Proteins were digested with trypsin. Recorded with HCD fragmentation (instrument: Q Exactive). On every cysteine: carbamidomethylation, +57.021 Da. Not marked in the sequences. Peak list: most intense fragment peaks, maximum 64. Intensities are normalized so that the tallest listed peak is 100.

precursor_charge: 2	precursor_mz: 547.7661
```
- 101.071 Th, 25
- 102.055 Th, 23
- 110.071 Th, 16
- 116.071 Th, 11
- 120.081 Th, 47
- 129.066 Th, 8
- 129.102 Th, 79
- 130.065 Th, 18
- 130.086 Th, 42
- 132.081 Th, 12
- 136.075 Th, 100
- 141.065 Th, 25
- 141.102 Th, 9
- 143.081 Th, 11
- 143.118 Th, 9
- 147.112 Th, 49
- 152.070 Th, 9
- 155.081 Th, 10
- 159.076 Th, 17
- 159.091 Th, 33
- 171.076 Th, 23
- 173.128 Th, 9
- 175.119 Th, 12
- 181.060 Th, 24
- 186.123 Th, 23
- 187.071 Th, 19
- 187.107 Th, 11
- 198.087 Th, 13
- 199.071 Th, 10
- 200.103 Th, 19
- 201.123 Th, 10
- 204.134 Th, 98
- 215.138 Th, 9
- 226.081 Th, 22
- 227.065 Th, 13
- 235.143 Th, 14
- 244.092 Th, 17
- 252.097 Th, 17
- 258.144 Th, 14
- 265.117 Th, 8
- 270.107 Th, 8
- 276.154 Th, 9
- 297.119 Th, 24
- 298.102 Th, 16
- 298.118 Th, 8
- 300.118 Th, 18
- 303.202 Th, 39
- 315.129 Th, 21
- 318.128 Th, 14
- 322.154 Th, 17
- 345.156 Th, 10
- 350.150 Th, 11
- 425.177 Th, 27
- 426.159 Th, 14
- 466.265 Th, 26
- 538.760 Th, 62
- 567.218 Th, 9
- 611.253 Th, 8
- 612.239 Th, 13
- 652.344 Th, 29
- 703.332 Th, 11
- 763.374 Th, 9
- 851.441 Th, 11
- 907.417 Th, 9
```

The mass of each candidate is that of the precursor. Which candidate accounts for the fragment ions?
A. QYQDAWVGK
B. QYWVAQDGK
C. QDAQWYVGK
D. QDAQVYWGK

C, which is QDAQWYVGK. Count the b and y ions that match: 3 for A, 2 for B, 8 for C and 6 for D.

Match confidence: very strong
Peak labels:
101.07: a1
129.10: y1-H2O
130.09: y1-NH3
136.08: Imm-Y
147.11: y1
159.08: int. DA-CO
159.09: Imm-W
186.12: y2-H2O
187.07: int. DA
187.11: y2-NH3
200.10: int. AQ
204.13: y2
226.08: b2-H2O
227.07: b2-NH3
244.09: b2
297.12: b3-H2O
298.10: b3-NH3
303.20: y3
315.13: b3
322.15: int. WY-CO
350.15: int. WY
425.18: b4-H2O
426.16: b4-NH3
466.27: y4
538.76: p-H2O²⁺
611.25: b5-H2O
612.24: b5-NH3
652.34: y5
763.37: y6-NH3
851.44: y7